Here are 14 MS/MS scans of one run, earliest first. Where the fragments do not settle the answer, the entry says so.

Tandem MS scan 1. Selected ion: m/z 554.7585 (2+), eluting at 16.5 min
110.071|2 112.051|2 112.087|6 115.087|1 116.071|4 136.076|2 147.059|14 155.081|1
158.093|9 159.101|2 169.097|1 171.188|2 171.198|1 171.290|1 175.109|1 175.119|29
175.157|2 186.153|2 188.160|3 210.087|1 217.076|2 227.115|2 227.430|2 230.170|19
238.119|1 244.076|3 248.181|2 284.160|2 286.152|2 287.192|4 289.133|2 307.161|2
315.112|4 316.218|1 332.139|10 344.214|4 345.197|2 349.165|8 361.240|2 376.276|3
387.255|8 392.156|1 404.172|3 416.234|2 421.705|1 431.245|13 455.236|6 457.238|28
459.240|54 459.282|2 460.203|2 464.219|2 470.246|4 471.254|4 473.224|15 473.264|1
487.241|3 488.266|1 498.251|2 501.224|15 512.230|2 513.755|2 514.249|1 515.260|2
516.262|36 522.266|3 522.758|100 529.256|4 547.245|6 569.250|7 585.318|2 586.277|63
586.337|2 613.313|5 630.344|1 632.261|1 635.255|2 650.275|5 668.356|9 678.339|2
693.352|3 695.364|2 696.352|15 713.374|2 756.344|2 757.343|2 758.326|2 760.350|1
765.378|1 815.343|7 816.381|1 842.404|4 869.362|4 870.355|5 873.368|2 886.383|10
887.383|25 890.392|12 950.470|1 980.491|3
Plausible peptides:
  [+229.1629]-GGDGPM[+15.9949]C[+71.0371]R: 90%
Protein: DNA mismatch repair protein Msh6 (MSH6, P52701)
Marked peaks:
* 112.087 = imm. R-NH3
* 158.093 = y1-NH3
* 175.119 = y1
* 230.170 = intact tag
* 287.192 = b1
* 316.218 = a2
* 332.139 = y2-NH3
* 344.214 = b2
* 349.165 = y2
* 431.245 = a3
* 459.240 = b3
* 488.266 = a4
* 498.251 = b4-H2O
* 516.262 = b4
* 522.758 = parent-CH4SO^2
* 529.256 = y4-CH4SO
* 585.318 = a5
* 586.277 = y5-CH4SO
* 613.313 = b5
* 650.275 = y5
* 696.352 = b6-CH4SO
* 758.326 = y7-CH4SO
* 760.350 = b6

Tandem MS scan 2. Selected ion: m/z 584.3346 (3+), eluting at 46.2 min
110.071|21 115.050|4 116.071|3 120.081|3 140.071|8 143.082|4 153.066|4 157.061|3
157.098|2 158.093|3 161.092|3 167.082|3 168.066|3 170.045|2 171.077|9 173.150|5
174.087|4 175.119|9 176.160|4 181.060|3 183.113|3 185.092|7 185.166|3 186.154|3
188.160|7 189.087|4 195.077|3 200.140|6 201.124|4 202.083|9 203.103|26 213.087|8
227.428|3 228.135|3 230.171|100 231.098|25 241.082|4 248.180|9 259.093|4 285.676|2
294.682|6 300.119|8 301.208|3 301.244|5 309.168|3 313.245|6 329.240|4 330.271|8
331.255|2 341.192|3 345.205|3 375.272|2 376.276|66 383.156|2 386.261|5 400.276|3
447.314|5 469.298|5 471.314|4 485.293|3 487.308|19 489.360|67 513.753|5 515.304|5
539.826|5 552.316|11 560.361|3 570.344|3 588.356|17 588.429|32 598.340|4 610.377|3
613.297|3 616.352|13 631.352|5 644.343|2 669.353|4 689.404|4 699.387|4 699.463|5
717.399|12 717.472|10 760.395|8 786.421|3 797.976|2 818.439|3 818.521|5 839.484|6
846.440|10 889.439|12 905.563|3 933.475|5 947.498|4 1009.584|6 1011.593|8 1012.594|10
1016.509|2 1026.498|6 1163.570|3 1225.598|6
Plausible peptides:
  TEK[TMT6plex]EESTEVLK[TMT6plex]: 99%
Theoretical neutral mass: 1749.9766 Da
Explained intensity: 53%
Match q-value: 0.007
Protein: Calpastatin (CAST, P20810)
Marked peaks:
* 203.103 = a2
* 213.087 = b2-H2O
* 230.171 = intact tag
* 231.098 = b2
* 285.676 = b3-H2O^2
* 294.682 = b3^2
* 376.276 = y1
* 489.360 = y2
* 560.361 = a3
* 570.344 = b3-H2O
* 588.356 = b3
* 588.429 = y3
* 598.340 = int(EK[TMT6plex]E-H2O)
* 616.352 = int(EK[TMT6plex]E)
* 689.404 = a4
* 699.387 = b4-H2O
* 699.463 = y4-H2O
* 717.399 = b4
* 717.472 = y4
* 818.521 = y5
* 846.440 = b5
* 933.475 = b6
* 1016.509 = b7-H2O
* 1163.570 = b8

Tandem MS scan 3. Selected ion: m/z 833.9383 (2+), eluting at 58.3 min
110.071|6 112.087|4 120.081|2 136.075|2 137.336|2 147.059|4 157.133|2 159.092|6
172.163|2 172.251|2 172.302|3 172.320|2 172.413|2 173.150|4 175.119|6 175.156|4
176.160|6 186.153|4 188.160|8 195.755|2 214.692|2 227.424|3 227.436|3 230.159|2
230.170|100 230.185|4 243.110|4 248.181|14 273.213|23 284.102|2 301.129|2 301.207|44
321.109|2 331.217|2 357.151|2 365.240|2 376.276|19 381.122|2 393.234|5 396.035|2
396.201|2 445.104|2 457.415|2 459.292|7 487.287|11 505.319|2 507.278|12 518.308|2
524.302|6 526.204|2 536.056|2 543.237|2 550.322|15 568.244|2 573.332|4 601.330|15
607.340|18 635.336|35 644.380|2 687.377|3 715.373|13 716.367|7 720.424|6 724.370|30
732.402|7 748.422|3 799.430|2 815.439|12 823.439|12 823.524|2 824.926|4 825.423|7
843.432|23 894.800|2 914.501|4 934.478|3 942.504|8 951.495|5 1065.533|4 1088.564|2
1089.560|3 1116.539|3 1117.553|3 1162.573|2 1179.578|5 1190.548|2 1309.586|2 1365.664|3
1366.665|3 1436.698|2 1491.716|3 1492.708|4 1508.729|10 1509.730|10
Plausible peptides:
  [+229.1629]-AWNNQVC[+71.0371]C[+71.0371]K[+229.1629] at M+1: 90%
Protein: Host cell factor 1 (HCFC1, P51610)
Marked peaks:
* 159.092 = imm. W
* 230.170 = intact tag
* 273.213 = a1
* 301.207 = b1
* 357.151 = int(NNQ)
* 376.276 = y1
* 459.292 = a2
* 487.287 = b2
* 550.322 = y2
* 573.332 = a3
* 601.330 = b3
* 687.377 = a4
* 715.373 = b4
* 724.370 = y3
* 815.439 = a5
* 823.439 = y4
* 824.926 = parent-NH3^2
* 825.423 = b5-H2O
* 843.432 = b5
* 914.501 = a6
* 934.478 = y5-NH3
* 942.504 = b6
* 951.495 = y5
* 1065.533 = y6
* 1116.539 = b7
* 1179.578 = y7
* 1365.664 = y8
* 1366.665 = y8 iso1

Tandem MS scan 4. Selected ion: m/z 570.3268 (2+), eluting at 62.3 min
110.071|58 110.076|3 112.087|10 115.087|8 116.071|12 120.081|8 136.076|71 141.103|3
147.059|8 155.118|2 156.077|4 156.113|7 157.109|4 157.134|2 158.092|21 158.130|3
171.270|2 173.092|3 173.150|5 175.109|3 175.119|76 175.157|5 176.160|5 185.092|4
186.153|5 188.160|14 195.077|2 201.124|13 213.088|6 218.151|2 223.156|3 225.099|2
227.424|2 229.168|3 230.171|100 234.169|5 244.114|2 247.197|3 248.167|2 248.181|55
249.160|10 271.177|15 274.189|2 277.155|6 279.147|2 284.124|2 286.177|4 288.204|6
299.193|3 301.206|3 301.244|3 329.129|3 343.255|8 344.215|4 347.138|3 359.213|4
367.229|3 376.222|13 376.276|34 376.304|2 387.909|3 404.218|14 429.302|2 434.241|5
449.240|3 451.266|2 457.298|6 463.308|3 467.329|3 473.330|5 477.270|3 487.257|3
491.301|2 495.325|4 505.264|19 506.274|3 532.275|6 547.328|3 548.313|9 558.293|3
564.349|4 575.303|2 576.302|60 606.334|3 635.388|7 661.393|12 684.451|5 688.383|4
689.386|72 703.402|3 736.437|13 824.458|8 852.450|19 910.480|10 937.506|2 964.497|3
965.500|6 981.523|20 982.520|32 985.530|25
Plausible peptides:
  [+229.1629]-C[+71.0371]TALYLR: 90%
Protein: Glycerol-3-phosphate phosphatase (PGP, A6NDG6)
Marked peaks:
* 112.087 = imm. R-NH3
* 136.076 = imm. Y
* 157.109 = y1-H2O
* 158.092 = y1-NH3
* 175.119 = y1
* 230.171 = intact tag
* 271.177 = y2-NH3
* 286.177 = int(TAL)
* 288.204 = y2
* 376.222 = a1
* 404.218 = b1
* 434.241 = y3-NH3
* 449.240 = int(TALY)
* 451.266 = y3
* 477.270 = a2
* 487.257 = b2-H2O
* 505.264 = b2
* 547.328 = y4-NH3
* 548.313 = a3
* 558.293 = b3-H2O
* 564.349 = y4
* 576.302 = b3
* 635.388 = y5
* 661.393 = a4
* 689.386 = b4
* 736.437 = y6
* 824.458 = a5
* 852.450 = b5

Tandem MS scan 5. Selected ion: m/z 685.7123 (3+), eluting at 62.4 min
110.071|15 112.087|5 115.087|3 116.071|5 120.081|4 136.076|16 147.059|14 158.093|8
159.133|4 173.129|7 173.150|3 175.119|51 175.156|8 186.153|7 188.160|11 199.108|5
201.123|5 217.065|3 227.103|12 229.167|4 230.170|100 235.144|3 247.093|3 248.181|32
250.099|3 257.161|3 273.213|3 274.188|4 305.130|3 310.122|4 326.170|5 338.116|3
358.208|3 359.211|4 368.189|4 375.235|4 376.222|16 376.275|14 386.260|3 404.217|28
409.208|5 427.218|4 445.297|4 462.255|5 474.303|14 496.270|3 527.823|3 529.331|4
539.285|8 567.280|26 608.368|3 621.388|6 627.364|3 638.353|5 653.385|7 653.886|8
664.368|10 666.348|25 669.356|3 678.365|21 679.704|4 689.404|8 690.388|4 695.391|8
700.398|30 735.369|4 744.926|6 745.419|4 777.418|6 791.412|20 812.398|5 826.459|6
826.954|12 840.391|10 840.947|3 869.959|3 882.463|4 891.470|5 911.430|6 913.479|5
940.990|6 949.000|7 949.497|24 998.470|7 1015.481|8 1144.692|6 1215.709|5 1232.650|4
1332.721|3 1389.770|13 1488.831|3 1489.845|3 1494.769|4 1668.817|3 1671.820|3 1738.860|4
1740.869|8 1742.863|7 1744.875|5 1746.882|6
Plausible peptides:
  [+229.1629]-C[+71.0371]YVC[+71.0371]ASK[+229.1629]PEVTVR: 90%
Protein: SUMO-activating enzyme subunit 2 (UBA2, Q9UBT2)
Marked peaks:
* 112.087 = imm. R-NH3
* 136.076 = imm. Y
* 158.093 = y1-NH3
* 173.129 = int(VT-CO)
* 175.119 = y1
* 199.108 = int(PE-CO)
* 201.123 = int(VT)
* 227.103 = int(PE)
* 230.170 = intact tag
* 257.161 = y2-NH3
* 274.188 = y2
* 326.170 = int(PEV)
* 358.208 = y3-NH3
* 375.235 = y3
* 376.222 = a1
* 404.217 = b1
* 427.218 = int(PEVT)
* 445.297 = int(SK[+229.1629])
* 474.303 = y4
* 529.331 = y7^2
* 539.285 = a2
* 567.280 = b2
* 608.368 = y9^2
* 638.353 = a3
* 666.348 = b3
* 669.356 = b7-H2O^2
* 678.365 = b7^2
* 679.704 = parent-H2O^3
* 695.391 = y10^2
* 700.398 = y6
* 744.926 = y11^2
* 791.412 = b9^2
* 812.398 = a4
* 826.459 = y12^2
* 826.954 = y12^2 iso1
* 840.391 = b4
* 840.947 = b10^2
* 882.463 = b11-H2O^2
* 891.470 = b11^2
* 911.430 = b5
* 998.470 = b6
* 1144.692 = y8
* 1389.770 = y10
* 1488.831 = y11
* 1489.845 = y11 iso1

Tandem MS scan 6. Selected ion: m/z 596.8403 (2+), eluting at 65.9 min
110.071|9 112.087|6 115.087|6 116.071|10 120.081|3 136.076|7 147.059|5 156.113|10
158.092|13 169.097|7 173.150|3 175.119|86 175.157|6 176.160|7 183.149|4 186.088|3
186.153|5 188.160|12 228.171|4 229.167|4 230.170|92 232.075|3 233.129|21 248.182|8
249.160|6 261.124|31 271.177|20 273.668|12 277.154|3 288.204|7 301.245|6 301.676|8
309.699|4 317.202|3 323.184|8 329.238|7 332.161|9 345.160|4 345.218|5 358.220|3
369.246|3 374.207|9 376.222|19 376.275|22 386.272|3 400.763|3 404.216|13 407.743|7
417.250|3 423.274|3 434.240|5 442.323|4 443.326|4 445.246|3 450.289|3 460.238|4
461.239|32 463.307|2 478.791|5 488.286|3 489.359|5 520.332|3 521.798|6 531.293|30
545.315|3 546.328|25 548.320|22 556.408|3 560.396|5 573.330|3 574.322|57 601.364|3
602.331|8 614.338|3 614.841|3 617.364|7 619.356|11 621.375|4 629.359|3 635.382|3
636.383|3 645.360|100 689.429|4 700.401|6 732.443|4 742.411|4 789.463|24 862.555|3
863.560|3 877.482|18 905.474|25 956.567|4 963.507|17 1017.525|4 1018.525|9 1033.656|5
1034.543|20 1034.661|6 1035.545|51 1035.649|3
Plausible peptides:
  [+229.1629]-C[+71.0371]GIAPYIR: 90%
Protein: U1 small nuclear ribonucleoprotein 70 kDa (SNRNP70, P08621)
Marked peaks:
* 112.087 = imm. R-NH3
* 136.076 = imm. Y
* 158.092 = y1-NH3
* 169.097 = int(AP)
* 175.119 = y1
* 230.170 = intact tag
* 233.129 = int(PY-CO)
* 249.160 = int(YI-CO)
* 261.124 = int(PY)
* 271.177 = y2-NH3
* 277.154 = int(YI)
* 288.204 = y2
* 332.161 = int(APY)
* 374.207 = int(PYI)
* 376.222 = a1
* 404.216 = b1
* 434.240 = y3-NH3
* 445.246 = int(IAPY)
* 461.239 = b2
* 531.293 = y4-NH3
* 546.328 = a3
* 548.320 = y4
* 574.322 = b3
* 602.331 = y5-NH3
* 617.364 = a4
* 619.356 = y5
* 645.360 = b4
* 732.443 = y6
* 742.411 = b5
* 789.463 = y7
* 877.482 = a6
* 905.474 = b6

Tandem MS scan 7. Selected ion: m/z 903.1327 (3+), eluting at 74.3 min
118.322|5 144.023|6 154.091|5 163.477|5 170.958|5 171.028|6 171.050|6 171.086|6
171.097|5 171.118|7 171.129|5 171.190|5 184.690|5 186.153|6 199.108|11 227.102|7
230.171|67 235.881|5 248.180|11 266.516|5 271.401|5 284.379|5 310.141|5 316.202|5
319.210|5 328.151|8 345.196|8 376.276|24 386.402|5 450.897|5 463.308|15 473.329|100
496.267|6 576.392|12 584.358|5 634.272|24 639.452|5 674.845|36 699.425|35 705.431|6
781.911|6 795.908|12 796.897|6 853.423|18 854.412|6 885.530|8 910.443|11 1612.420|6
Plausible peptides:
  [+229.1629]-DC[+71.0371]DK[+229.1629]LEDLEDNSTPEPK[+229.1629] at M+1: 90%
Protein: Vasculin-like protein 1 (GPBP1L1, Q9HC44)
Marked peaks:
* 199.108 = int(TP)
* 227.102 = int(PE)
* 230.171 = intact tag
* 310.141 = int(TPE-H2O)
* 328.151 = int(TPE)
* 345.196 = b1
* 376.276 = y1
* 473.329 = y2
* 496.267 = b4^2
* 584.358 = y3-H2O
* 634.272 = b3
* 674.845 = b7^2
* 699.425 = y4
* 795.908 = b9^2
* 853.423 = b10^2
* 910.443 = b11^2

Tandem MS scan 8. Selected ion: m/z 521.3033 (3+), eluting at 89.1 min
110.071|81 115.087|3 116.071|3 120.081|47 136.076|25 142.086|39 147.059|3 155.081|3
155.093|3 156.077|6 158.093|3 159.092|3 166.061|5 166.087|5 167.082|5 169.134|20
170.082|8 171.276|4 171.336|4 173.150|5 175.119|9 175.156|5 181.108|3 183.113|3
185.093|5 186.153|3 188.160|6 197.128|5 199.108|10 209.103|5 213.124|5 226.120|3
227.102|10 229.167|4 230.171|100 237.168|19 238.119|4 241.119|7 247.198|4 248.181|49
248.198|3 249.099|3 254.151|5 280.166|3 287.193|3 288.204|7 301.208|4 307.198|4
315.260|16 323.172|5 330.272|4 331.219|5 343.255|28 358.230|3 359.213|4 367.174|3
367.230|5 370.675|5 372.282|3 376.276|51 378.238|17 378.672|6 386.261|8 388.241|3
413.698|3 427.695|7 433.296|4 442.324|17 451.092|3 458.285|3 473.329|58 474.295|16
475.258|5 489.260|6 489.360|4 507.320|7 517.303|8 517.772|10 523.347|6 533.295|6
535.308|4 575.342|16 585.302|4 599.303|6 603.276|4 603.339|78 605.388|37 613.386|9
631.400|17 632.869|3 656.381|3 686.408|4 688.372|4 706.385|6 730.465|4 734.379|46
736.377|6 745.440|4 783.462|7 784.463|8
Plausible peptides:
  [TMT6plex]-LMEMPVGTPK[TMT6plex] at M+1: 99%
Theoretical neutral mass: 1559.8821 Da
Explained intensity: 41%
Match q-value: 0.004
Protein: Centrosomal protein of 104 kDa (CEP104, O60308)
Marked peaks:
* 230.171 = intact tag
* 237.168 = y2^2
* 254.151 = int(PVG)
* 307.198 = y4-H2O^2
* 315.260 = a1
* 343.255 = b1
* 376.276 = y1
* 473.329 = y2
* 474.295 = b2
* 575.342 = a3
* 603.339 = b3
* 613.386 = y4-H2O
* 631.400 = y4
* 706.385 = a4
* 730.465 = y5
* 734.379 = b4

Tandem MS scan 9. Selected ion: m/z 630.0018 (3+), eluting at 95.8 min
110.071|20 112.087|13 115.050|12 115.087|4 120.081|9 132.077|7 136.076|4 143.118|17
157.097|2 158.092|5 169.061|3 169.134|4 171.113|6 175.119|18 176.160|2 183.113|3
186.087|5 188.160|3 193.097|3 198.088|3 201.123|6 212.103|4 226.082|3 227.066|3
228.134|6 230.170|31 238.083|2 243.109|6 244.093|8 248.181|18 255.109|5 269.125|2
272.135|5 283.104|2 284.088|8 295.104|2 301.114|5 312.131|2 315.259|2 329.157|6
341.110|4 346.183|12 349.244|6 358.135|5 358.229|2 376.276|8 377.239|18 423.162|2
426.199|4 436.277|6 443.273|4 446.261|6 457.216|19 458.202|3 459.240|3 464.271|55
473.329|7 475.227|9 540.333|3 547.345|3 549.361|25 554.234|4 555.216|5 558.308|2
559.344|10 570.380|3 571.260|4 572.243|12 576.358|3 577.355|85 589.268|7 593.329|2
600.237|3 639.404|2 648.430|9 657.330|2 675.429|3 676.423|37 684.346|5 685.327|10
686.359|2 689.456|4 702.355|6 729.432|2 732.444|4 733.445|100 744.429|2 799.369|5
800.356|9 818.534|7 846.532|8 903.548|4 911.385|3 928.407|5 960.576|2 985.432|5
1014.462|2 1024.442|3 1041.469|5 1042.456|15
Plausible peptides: unknown

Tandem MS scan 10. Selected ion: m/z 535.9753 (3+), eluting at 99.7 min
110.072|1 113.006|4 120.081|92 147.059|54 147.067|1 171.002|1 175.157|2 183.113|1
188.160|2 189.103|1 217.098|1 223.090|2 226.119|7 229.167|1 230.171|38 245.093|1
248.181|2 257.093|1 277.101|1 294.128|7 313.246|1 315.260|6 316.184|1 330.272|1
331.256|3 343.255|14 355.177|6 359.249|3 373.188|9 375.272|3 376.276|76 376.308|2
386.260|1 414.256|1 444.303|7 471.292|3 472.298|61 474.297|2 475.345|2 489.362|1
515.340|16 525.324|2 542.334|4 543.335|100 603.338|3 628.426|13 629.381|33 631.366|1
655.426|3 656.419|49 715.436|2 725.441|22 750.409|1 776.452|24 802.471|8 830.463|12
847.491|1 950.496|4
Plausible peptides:
  [+229.1629]-LEALC[+71.0371]FD[-18.0106]GVK[+229.1629]: 40%
Marked peaks:
* 120.081 = imm. F
* 217.098 = int(FD[-18.0106]-CO)
* 230.171 = intact tag
* 245.093 = int(FD[-18.0106])
* 315.260 = a1
* 343.255 = b1
* 359.249 = y1-NH3
* 376.276 = y1
* 444.303 = a2
* 472.298 = b2
* 475.345 = y2
* 515.340 = a3
* 525.324 = b3-H2O
* 543.335 = b3
* 628.426 = a4
* 629.381 = y4
* 656.419 = b4
* 776.452 = y5
* 802.471 = a5
* 830.463 = b5
* 950.496 = y6

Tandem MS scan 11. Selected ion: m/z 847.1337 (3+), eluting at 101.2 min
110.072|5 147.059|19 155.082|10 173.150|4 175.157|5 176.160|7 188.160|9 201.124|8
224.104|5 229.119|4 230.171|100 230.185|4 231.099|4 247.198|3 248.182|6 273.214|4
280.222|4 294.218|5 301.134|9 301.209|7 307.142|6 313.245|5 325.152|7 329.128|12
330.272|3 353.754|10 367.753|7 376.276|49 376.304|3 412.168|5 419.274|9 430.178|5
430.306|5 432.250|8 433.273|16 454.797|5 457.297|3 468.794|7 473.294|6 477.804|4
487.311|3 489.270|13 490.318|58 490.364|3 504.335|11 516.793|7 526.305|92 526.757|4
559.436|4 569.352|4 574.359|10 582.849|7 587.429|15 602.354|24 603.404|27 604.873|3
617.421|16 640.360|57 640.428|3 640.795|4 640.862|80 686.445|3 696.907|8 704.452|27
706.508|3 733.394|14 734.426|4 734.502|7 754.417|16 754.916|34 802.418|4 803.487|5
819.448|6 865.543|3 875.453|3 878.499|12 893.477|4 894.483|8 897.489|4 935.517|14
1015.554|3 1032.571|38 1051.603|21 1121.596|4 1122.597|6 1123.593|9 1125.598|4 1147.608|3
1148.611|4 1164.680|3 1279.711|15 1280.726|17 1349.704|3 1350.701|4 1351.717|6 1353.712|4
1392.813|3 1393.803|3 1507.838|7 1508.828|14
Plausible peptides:
  [+229.1629]-K[+229.1629]FMADIDLDPGC[+71.0371]TLNK[+229.1629]: 90%
Protein: Threonine--tRNA ligase 1, cytoplasmic (TARS1, P26639)
Marked peaks:
* 155.082 = int(PG)
* 201.124 = int(DI-CO)
* 229.119 = int(DI)
* 230.171 = intact tag
* 294.218 = b1^2
* 329.128 = int(PGC[+71.0371])
* 367.753 = b2^2
* 376.276 = y1
* 430.178 = int(PGC[+71.0371]T)
* 433.273 = b3^2
* 468.794 = b4^2
* 473.294 = y2-NH3
* 490.318 = y2
* 516.793 = y7^2
* 526.305 = b5^2
* 559.436 = a1
* 582.849 = b6^2
* 587.429 = b1
* 603.404 = y3
* 640.360 = b7^2
* 640.862 = b7^2 iso1
* 686.445 = y4-H2O
* 696.907 = b8^2
* 704.452 = y4
* 706.508 = a2
* 734.502 = b2
* 754.417 = b9^2
* 802.418 = y12^2
* 865.543 = b3
* 878.499 = y5
* 935.517 = y6
* 1015.554 = y7-NH3
* 1032.571 = y7
* 1051.603 = b5
* 1147.608 = y8
* 1148.611 = y8 iso1
* 1164.680 = b6
* 1279.711 = b7
* 1392.813 = b8
* 1507.838 = b9

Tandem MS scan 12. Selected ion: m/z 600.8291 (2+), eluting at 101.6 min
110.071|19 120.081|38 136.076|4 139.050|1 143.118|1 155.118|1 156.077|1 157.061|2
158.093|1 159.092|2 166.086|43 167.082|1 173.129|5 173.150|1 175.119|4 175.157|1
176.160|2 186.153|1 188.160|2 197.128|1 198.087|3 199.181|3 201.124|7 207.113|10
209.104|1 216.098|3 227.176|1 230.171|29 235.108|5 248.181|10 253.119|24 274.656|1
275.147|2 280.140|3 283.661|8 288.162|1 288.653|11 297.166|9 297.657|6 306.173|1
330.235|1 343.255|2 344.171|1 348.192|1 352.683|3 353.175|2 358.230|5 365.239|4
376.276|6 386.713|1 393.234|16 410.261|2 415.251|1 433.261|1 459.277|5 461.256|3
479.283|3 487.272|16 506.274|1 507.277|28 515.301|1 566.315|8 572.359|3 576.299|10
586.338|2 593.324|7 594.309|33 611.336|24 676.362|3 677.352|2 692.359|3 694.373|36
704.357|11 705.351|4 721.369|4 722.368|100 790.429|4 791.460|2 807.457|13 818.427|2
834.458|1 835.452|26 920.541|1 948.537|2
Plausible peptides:
  [TMT6plex]-YNSQLLSF: 99%
Theoretical neutral mass: 1199.6389 Da
Explained intensity: 69%
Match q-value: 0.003
Protein: Transferrin receptor protein 1 (TFRC, P02786)
Termini: one end was not made by the enzyme
Marked peaks:
* 120.081 = imm. F
* 136.076 = imm. Y
* 166.086 = y1
* 173.129 = int(LS-CO)
* 198.087 = int(SQ-H2O)
* 199.181 = int(LL-CO)
* 201.124 = int(LS)
* 216.098 = int(SQ)
* 227.176 = int(LL)
* 230.171 = intact tag
* 235.108 = y2-H2O
* 253.119 = y2
* 348.192 = y3-H2O
* 365.239 = a1
* 393.234 = b1
* 479.283 = y4
* 507.277 = b2
* 566.315 = a3
* 576.299 = b3-H2O
* 594.309 = b3
* 676.362 = y6-H2O
* 677.352 = y6-NH3
* 694.373 = y6
* 704.357 = b4-H2O
* 722.368 = b4
* 807.457 = a5
* 818.427 = b5-NH3
* 835.452 = b5
* 920.541 = a6
* 948.537 = b6

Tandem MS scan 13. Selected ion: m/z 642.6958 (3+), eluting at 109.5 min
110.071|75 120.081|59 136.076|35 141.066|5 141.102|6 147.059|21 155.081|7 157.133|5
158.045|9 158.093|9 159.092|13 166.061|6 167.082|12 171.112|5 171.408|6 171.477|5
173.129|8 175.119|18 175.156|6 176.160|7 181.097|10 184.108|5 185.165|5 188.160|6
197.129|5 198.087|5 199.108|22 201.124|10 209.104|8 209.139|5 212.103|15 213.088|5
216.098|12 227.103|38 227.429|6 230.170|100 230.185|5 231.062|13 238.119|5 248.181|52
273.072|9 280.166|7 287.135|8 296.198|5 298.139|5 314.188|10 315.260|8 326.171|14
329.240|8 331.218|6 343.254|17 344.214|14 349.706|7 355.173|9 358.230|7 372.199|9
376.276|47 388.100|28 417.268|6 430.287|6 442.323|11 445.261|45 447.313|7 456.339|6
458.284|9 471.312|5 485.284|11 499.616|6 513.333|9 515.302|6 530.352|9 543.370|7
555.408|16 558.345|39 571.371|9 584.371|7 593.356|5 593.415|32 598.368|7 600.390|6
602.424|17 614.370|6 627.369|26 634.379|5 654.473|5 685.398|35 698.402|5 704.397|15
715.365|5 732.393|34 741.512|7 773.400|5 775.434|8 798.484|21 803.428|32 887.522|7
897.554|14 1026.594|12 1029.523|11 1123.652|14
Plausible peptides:
  [+229.1629]-NTLC[+71.0371]APEVISLINT[-18.0106]R: 40%
Marked peaks:
* 158.093 = y1-NH3
* 175.119 = y1
* 230.170 = intact tag
* 298.139 = int(APE)
* 326.171 = int(PEV)
* 344.214 = b1
* 355.173 = y3-NH3
* 372.199 = y3
* 417.268 = a2
* 445.261 = b2
* 485.284 = y4
* 530.352 = a3
* 558.345 = b3
* 598.368 = y5
* 685.398 = y6
* 704.397 = a4
* 715.365 = b4-NH3
* 732.393 = b4
* 775.434 = a5
* 798.484 = y7
* 803.428 = b5
* 897.554 = y8
* 1026.594 = y9
* 1029.523 = b7
* 1123.652 = y10

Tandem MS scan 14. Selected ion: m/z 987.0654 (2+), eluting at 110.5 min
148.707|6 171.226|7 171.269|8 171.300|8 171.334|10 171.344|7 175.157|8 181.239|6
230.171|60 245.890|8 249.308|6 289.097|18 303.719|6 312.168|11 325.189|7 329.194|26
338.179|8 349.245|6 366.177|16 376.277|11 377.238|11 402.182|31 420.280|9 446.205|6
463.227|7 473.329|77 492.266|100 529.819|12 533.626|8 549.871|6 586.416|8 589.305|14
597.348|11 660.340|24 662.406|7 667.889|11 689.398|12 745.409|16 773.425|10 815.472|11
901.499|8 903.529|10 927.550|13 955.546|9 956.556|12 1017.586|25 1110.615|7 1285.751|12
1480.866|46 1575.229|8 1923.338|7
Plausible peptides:
  [TMT6plex]-FDPVGPLPGPNPILPGR at M+1: 80%
Marked peaks:
* 230.171 = intact tag
* 312.168 = y3-NH3
* 325.189 = int(NPI)
* 329.194 = y3
* 349.245 = a1
* 366.177 = int(PGPN)
* 377.238 = b1
* 463.227 = int(PGPNP)
* 492.266 = b2
* 745.409 = b5
* 927.550 = a7
* 955.546 = b7
* 956.556 = b7 iso1
* 1017.586 = y10
* 1480.866 = y15

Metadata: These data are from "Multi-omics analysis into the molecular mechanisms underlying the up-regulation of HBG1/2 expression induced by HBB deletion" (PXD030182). Source species: Homo sapiens. Experimental condition: strain: HUDEP2; material: cells; mixed conditions: wild type and HBB knockout. Proteolysis was carried out with trypsin. Peptides were fragmented with HCD and the spectra were recorded on LTQ Orbitrap.